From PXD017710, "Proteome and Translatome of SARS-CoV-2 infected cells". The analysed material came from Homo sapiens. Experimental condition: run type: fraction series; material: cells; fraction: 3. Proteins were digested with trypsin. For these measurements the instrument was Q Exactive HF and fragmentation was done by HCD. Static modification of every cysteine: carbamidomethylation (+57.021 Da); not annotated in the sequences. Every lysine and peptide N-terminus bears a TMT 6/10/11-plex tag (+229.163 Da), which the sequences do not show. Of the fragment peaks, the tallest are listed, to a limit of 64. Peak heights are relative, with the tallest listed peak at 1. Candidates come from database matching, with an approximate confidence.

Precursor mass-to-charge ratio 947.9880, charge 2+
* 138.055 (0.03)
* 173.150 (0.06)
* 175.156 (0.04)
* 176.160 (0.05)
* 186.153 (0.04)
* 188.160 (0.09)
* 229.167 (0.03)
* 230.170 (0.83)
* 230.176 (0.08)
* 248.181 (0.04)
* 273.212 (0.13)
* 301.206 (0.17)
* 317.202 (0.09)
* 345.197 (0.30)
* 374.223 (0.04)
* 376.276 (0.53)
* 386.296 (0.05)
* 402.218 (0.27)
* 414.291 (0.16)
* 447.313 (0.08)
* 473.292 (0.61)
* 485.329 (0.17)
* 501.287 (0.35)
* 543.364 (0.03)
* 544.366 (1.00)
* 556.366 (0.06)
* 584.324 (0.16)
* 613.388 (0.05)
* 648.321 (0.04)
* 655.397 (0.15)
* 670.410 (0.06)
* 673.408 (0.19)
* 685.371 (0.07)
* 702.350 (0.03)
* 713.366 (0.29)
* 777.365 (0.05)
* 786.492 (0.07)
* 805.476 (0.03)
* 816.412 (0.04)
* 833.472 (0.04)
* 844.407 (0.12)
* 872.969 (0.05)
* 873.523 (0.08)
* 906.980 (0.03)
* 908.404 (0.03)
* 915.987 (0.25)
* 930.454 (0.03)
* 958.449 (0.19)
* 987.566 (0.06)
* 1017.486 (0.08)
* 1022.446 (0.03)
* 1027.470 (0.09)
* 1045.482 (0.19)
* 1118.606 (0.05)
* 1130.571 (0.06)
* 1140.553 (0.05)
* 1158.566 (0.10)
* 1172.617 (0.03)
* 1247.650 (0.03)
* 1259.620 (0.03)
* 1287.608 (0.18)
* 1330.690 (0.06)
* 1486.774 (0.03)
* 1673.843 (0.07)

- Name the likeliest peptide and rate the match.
  DGVM[Oxidation]EMNSIEPAK, 99%

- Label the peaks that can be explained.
  376.28: y1+ +K, 447.31: y2+ +A, 544.37: y3+ +P, 673.41: y4+ +E, 786.49: y5+ +I, 873.52: y6+ +S, 987.57: y7+ +N, 1118.61: y8+ +M, 1247.65: y9+ +E, 345.20: b1+ +D, 402.22: b2+ +G, 501.29: b3+ +V, 648.32: b4+ +M[Oxidation], 777.37: b5+ +E, 908.40: b6+ +M, 1022.45: b7+ +N, 655.40: y4-H2O+, 1330.69: y10-CH4SO+, 1486.77: y12-CH4SO+, 584.32: b4-CH4SO+, 713.37: b5-CH4SO+, 844.41: b6-CH4SO+, 958.45: b7-CH4SO+, 1045.48: b8-CH4SO+, 1158.57: b9-CH4SO+, 1287.61: b10-CH4SO+, 317.20: a1+, 374.22: a2+, 473.29: a3+, 915.99: p-CH4SO++, 230.17: whole tag

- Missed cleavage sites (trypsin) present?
  None were missed.

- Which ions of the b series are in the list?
  b1, b2, b3, b4, b5, b6 and b7.

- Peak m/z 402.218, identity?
  The peak at m/z 402.218 comes from b2+, that is, the first 2 residues (DG), charge 1+.